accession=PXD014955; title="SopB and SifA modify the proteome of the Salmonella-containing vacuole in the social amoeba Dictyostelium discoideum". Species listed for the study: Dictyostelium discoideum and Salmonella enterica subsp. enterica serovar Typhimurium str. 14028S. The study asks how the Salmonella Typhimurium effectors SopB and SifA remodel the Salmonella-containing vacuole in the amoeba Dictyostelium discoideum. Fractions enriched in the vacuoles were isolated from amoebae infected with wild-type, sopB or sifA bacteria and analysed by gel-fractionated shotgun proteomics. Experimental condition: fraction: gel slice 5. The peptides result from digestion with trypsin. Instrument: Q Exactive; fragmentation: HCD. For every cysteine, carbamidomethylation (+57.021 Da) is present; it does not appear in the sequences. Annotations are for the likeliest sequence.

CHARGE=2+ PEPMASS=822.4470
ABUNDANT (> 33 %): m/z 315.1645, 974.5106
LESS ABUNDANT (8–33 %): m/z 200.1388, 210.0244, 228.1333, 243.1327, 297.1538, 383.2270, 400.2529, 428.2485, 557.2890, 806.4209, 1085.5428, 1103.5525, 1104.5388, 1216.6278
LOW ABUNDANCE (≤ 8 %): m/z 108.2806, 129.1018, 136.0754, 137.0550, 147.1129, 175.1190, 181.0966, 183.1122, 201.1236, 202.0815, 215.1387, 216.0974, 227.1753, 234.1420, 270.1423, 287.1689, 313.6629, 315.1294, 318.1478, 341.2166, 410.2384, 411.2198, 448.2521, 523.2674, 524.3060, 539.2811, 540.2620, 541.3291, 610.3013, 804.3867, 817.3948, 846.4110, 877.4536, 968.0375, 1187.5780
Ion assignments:
m/z 129.1018: y1-H2O
m/z 147.1129: y1
m/z 183.1122: b2-H2O
m/z 200.1388: int. NI-CO
m/z 201.1236: b2
m/z 202.0815: int. SN
m/z 215.1387: int. IE-CO
m/z 227.1753: int. II
m/z 228.1333: int. NI
m/z 234.1420: y2
m/z 243.1327: int. IE
m/z 287.1689: a3
m/z 297.1538: b3-H2O
m/z 315.1645: b3
m/z 341.2166: int. NII
m/z 400.2529: a4
m/z 410.2384: b4-H2O
m/z 411.2198: b4-NH3
m/z 428.2485: b4
m/z 523.2674: y5
m/z 524.3060: b5-NH3
m/z 539.2811: int. PAPVSS
m/z 541.3291: b5
m/z 610.3013: y6
m/z 806.4209: y8
m/z 877.4536: y9
m/z 974.5106: y10
m/z 1085.5428: y11-H2O
m/z 1103.5525: y11
m/z 1216.6278: y12
Peptide: ISNIIEPAPVSSTTSK [high, 99%]
PTMs: none
Elemental formula: C71H122N18O26
Bond coverage: 11 of 15
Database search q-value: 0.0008
Source protein: Probable carboxypeptidase S-like 2 (DDB_G0267984, Q55FR8)
Measured neutral mass: 1642.879 Da
Residues whose order the peaks leave open: I1-S2, P9-V10, S12-T14